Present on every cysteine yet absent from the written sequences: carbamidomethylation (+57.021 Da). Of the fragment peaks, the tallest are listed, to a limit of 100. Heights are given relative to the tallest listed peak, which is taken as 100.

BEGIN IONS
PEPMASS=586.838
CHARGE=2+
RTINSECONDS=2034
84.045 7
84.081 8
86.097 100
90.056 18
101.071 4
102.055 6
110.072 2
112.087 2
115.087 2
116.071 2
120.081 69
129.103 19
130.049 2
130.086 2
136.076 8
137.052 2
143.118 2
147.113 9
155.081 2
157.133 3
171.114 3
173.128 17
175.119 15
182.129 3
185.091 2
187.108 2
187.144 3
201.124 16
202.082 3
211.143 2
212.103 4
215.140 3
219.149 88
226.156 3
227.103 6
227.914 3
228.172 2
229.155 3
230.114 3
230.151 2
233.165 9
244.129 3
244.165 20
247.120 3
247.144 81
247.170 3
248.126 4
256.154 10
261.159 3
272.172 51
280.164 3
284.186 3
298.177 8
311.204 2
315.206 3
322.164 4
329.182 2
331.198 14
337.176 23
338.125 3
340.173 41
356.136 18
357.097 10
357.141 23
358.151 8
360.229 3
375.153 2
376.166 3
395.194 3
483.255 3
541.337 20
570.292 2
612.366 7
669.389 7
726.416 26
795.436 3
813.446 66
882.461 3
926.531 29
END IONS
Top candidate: VFISGGAPLSPK
Certainty: 99%
Close rivals: none found
Modified residues: none; Formula: C55H89N13O15; Share of listed intensity explained: 65%; Cleavages seen: 9 of 11; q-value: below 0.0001
Assignments:
* 86.097 = imm. L/I
* 219.149 = a(2)
* 247.144 = b(2)
* 120.081 = imm. F
* 813.446 = y(9)
* 926.531 = y(10)
* 726.416 = y(8)
* 244.165 = y(2)
* 541.337 = y(5)
* 129.103 = y(1)-H2O
* 173.128 = internal IS-CO
* 201.124 = internal IS
* 331.198 = y(3)
* 233.165 = internal FI-CO
* 147.113 = y(1)
* 298.177 = y(6)-NH3^2+
* 84.081 = imm. K-NH3
* 669.389 = y(7)
* 612.366 = y(6)
* 202.082 = internal SGG
* 360.229 = b(3)
* 261.159 = internal FI
* 226.156 = y(2)-H2O
* 795.436 = y(9)-H2O
* 130.086 = y(1)-NH3
* 211.143 = internal PL
* 185.091 = internal SP

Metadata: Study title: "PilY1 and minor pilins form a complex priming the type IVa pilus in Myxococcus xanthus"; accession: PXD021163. The sample under study is from Myxococcus xanthus DK 1622. Sample conditions: strain: DK1622 derivative. The protease here was trypsin. Recorded on Q Exactive.